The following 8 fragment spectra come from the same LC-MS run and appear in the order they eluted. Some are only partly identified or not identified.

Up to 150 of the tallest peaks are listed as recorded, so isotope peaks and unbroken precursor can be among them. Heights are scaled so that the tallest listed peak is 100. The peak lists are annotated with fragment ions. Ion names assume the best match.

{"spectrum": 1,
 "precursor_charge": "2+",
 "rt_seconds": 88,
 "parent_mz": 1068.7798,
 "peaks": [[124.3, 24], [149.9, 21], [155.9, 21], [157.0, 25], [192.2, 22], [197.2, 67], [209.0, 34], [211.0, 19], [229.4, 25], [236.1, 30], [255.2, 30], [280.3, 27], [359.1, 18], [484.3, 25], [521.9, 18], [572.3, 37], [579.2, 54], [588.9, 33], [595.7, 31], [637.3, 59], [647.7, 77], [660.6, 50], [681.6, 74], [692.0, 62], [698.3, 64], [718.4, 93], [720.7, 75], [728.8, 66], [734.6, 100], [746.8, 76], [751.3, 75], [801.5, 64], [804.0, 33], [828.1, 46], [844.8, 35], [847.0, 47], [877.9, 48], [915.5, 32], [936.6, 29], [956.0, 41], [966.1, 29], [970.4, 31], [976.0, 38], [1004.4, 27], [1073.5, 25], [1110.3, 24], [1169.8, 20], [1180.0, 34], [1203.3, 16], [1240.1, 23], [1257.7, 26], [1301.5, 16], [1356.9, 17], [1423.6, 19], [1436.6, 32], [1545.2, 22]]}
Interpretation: not identified

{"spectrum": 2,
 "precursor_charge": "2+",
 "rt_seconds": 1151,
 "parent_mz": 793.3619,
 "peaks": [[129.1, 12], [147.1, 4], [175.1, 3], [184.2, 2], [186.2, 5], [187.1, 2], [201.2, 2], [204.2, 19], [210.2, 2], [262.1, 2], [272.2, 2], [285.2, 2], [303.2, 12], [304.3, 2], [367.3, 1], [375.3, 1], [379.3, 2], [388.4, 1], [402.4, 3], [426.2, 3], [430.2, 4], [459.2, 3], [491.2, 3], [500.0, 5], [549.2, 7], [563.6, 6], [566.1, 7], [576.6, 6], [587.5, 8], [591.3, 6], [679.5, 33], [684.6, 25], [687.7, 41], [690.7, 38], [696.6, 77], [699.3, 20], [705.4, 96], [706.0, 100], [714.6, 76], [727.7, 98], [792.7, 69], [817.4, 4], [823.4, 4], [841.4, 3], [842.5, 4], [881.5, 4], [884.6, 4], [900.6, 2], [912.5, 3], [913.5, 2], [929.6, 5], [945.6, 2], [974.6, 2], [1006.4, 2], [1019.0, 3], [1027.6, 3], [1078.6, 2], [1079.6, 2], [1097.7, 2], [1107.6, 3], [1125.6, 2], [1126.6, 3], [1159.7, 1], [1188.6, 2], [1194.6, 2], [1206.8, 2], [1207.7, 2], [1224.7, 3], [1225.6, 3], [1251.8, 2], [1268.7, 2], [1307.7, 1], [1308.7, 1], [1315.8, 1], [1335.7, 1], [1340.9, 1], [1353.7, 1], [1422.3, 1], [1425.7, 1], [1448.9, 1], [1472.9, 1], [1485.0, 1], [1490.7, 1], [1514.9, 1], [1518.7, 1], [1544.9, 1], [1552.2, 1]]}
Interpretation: none found

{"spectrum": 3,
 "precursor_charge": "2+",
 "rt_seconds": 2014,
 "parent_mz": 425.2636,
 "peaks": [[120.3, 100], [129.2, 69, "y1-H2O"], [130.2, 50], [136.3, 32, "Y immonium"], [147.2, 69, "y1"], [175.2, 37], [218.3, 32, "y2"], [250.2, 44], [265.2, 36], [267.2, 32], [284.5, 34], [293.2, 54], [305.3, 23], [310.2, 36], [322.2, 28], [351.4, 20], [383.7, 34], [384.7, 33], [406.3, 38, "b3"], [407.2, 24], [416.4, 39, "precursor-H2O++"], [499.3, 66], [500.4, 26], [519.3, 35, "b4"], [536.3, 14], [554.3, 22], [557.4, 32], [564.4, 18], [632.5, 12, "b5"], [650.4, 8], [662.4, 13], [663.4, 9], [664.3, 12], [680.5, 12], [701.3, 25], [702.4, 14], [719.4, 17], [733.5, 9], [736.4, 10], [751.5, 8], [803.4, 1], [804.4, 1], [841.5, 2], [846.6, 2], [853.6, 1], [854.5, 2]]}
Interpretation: KNYILAK
Estimated confidence: 0.25

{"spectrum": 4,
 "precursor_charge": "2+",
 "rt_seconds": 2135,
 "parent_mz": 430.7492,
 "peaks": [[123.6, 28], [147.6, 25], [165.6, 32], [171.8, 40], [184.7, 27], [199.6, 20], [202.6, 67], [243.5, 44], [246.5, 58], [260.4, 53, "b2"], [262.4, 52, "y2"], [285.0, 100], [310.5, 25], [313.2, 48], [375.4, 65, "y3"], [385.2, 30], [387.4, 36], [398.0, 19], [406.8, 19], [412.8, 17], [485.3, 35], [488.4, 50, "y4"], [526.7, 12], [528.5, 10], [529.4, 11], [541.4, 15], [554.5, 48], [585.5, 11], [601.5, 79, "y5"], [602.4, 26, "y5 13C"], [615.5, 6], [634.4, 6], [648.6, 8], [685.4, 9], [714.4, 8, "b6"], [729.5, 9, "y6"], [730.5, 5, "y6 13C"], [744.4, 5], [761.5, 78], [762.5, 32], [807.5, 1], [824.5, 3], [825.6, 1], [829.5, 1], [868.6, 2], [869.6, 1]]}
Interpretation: MQLLLDK
Estimated confidence: 0.85
Lower-ranked matches: VC[+57.0215]IIIDK [0.05]
Elemental formula: C38H69N9O11S

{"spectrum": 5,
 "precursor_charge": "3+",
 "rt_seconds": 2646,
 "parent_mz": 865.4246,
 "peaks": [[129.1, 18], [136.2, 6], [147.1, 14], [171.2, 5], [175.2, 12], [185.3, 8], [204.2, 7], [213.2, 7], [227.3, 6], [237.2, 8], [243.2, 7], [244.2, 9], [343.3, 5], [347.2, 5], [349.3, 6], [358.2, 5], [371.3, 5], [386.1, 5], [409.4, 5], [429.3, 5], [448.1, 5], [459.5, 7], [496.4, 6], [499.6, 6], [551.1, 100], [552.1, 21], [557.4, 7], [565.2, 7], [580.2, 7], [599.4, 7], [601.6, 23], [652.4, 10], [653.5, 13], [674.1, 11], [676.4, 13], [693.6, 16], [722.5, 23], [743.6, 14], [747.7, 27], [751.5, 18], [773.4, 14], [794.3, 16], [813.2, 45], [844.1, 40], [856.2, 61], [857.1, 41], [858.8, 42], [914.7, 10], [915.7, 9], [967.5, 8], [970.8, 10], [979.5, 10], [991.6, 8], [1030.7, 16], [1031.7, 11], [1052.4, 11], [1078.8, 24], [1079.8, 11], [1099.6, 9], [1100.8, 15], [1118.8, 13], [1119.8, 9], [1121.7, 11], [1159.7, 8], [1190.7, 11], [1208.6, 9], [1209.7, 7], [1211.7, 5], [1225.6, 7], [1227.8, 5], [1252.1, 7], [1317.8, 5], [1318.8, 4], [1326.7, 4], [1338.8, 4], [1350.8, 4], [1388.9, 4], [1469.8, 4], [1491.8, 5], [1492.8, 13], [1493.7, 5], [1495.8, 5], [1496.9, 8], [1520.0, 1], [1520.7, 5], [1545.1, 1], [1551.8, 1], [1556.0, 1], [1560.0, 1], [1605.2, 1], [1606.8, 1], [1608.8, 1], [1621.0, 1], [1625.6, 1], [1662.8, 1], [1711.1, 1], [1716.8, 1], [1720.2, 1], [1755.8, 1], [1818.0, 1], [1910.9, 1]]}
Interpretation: unassigned

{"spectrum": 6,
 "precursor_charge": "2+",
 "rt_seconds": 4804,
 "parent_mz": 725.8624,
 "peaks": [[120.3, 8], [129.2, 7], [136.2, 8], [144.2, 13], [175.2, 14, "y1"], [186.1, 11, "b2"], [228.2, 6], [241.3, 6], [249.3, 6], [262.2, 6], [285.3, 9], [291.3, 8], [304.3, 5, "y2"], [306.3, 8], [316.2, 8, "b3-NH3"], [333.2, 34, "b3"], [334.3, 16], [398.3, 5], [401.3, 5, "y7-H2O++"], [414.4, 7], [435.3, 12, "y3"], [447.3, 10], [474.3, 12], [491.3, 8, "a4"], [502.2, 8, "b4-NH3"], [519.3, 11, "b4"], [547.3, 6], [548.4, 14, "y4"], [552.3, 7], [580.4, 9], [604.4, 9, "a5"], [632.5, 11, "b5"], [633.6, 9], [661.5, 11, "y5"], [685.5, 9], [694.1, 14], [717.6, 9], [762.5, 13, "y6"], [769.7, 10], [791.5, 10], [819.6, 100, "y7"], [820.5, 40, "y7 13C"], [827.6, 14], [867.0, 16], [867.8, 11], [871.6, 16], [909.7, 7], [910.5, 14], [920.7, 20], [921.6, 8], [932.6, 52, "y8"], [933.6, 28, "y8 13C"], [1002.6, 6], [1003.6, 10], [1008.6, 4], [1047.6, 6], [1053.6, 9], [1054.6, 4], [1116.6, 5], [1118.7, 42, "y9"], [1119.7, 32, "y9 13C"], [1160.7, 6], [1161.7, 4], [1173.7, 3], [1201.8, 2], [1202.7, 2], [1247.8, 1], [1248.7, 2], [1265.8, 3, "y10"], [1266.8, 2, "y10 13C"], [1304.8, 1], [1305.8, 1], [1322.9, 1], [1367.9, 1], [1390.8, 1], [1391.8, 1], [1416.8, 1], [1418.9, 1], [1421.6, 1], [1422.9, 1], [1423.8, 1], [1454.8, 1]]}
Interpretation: ANM[+15.9949]WLGTLLMER
Estimated confidence: 0.99
Elemental formula: C63H103N17O18S2
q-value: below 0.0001

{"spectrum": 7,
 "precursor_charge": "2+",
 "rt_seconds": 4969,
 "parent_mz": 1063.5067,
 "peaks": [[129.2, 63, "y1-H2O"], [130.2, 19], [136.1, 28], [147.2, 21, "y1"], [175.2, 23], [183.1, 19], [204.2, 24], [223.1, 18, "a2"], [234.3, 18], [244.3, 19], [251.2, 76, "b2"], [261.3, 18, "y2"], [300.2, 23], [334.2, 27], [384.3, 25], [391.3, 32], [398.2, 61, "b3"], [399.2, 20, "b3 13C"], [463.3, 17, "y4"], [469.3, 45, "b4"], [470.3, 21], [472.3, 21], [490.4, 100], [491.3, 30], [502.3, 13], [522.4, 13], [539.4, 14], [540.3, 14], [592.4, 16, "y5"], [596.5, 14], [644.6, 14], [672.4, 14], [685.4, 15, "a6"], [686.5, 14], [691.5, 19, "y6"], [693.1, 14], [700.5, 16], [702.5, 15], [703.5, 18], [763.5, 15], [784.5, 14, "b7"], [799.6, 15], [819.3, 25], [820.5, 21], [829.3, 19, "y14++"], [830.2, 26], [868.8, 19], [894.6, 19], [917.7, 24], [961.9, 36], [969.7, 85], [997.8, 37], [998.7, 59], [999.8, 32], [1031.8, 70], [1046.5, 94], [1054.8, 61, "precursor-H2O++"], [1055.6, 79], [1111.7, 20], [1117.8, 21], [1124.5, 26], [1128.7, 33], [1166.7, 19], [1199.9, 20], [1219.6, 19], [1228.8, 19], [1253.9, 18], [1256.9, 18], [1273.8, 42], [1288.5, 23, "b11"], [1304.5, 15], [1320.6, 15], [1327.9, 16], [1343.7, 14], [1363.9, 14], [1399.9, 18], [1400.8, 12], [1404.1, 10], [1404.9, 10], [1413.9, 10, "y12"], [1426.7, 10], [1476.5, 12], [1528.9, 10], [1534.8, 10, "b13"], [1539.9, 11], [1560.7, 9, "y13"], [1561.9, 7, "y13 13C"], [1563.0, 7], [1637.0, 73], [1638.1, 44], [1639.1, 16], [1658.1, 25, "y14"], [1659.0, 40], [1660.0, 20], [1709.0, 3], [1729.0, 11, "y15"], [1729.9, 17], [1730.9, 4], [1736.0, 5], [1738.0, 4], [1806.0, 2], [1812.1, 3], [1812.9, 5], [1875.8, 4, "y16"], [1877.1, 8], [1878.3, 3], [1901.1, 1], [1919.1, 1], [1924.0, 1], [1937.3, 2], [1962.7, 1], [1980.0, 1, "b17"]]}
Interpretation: IHM[+15.9949]APFADEFLFVEMANK
Estimated confidence: 0.99
Elemental formula: C98H144N22O27S2
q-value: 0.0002

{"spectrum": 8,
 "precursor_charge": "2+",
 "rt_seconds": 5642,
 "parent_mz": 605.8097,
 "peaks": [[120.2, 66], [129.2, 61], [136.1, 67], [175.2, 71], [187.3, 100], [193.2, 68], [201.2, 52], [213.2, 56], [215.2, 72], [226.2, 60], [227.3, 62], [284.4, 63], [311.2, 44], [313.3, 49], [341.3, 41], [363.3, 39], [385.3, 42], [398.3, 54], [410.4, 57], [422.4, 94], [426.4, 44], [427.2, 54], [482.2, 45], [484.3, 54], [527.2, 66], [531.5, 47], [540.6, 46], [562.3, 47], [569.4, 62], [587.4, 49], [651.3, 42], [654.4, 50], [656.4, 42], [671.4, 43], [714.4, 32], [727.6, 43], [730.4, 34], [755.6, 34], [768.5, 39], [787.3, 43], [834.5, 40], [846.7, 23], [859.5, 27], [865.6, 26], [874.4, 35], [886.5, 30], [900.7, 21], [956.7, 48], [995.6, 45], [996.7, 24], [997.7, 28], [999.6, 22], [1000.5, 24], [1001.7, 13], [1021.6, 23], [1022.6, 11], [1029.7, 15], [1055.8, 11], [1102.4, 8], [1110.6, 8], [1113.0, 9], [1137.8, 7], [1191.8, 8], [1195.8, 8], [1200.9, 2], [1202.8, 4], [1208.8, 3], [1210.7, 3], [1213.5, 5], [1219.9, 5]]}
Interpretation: unknown

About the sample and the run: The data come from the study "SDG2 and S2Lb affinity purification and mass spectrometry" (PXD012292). The sample comes from Arabidopsis thaliana. Peptides were generated by digestion with trypsin. These spectra were measured on Orbitrap Fusion. Fragment masses are of low resolution, good to about 0.5 m/z.